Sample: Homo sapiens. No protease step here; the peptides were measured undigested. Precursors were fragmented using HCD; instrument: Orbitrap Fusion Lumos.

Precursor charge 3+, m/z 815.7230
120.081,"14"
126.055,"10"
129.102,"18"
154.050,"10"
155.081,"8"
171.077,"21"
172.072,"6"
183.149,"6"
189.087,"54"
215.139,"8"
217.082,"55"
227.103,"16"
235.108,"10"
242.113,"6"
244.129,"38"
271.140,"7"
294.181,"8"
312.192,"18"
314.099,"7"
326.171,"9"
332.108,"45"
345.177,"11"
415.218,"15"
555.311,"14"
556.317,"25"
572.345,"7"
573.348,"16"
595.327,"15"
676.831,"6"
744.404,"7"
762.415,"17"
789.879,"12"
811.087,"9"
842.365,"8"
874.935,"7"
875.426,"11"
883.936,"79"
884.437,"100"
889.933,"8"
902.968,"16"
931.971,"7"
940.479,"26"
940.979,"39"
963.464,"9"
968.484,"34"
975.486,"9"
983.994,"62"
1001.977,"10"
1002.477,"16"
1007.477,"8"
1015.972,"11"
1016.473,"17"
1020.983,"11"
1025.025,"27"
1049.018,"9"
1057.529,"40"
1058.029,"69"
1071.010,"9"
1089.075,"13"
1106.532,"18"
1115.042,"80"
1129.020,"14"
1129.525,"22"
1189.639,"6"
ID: SEDFSLPAYMDRRDHPLPEVA
Assignment confidence: 90%
Lower-ranked matches: n/a
PTMs: none
Formula: C107H161N29O35S
Monoisotopic mass: 2444.1431 Da
Share of listed intensity explained: 67%
Protein: Cytochrome c oxidase subunit 4 isoform 1, mitochondrial (COX4I1, P13073)
Residues whose order the peaks leave open: S1-E2, P7-D11, R12-D14, H15-L17, P18-E19, V20-A21
Peak assignments: y(15)^2+ M+1 (884.437), y(19)^2+ (1115.042), y(15)^2+ (883.936), y(18)^2+ M+1 (1058.029), y(17)^2+ (983.994), b(2) (217.082), a(2) (189.087), b(3) (332.108), y(18)^2+ (1057.529), y(16)^2+ M+1 (940.979), y(16)^2+ (940.479), b(19)^2+ M+1 (1129.525), y(19)-NH3^2+ (1106.532), y(7) (762.415), b(17)^2+ M+1 (1016.473), int PE (227.103), y(4) (415.218), y(10)^2+ (595.327), Imm-F (120.081), b(19)^2+ (1129.020), b(17)^2+ (1015.972), y(15)-NH3^2+ (875.426), int FS (235.108), y(17)-NH3^2+ (975.486), int PEV (326.171), y(18)-NH3^2+ (1049.018), y(16)-NH3^2+ (931.971), y(15)-H2O^2+ (874.935), y(7)-H2O (744.404), b(3)-H2O (314.099), y(10) (1189.639)